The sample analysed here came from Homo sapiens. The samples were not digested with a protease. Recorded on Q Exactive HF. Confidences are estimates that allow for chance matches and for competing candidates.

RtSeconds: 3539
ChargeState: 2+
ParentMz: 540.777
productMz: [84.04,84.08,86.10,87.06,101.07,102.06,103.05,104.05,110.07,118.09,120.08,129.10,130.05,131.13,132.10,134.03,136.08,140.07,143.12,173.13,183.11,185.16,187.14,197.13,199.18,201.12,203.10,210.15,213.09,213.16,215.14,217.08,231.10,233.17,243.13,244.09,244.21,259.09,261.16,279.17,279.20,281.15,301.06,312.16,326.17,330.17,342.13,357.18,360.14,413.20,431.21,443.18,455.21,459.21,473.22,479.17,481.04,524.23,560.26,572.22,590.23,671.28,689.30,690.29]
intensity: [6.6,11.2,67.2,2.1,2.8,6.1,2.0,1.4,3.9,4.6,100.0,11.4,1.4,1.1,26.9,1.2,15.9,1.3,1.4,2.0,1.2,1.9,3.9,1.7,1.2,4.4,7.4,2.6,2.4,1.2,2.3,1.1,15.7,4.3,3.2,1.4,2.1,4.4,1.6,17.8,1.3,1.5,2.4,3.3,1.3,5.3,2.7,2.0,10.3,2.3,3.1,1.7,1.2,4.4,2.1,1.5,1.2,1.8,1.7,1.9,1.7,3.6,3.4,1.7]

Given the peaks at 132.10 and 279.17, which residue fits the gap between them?
Taking the difference yields 147.07, in agreement with phenylalanine (F), residue mass 147.07.

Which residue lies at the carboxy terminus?
Leucine or isoleucine, L/I.

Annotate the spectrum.
132.10 [y(1)] | 279.17 [y(2)] | 231.10 [b(2)] | 330.17 [b(3)] | 431.21 [b(4)] | 560.26 [b(5)] | 689.30 [b(6)] | 261.16 [y(2)-H2O] | 213.09 [b(2)-H2O] | 312.16 [b(3)-H2O] | 413.20 [b(4)-H2O] | 671.28 [b(6)-H2O] | 203.10 [a(2)] | 173.13 [internal VT-CO] | 183.11 [internal VT-H2O] | 201.12 [internal VT] | 215.14 [internal EI-CO] | 243.13 [internal EI] | 259.09 [internal EE] | 342.13 [internal TEE-H2O] | 360.14 [internal TEE] | 459.21 [internal EVTE] | 473.22 [internal TEEI] | 84.04 [E-H2O immonium] | 86.10 [L/I immonium] | 102.06 [E immonium] | 120.08 [F immonium]

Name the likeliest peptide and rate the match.
TEVTEEIFL
Assignment confidence: very strong

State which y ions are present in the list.
y1 and y2.

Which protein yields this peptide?
Desumoylating isopeptidase 1 (DESI1, Q6ICB0), residues 77 to 85.

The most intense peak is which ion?
m/z 120.08 = F immonium; the immonium ion of phenylalanine.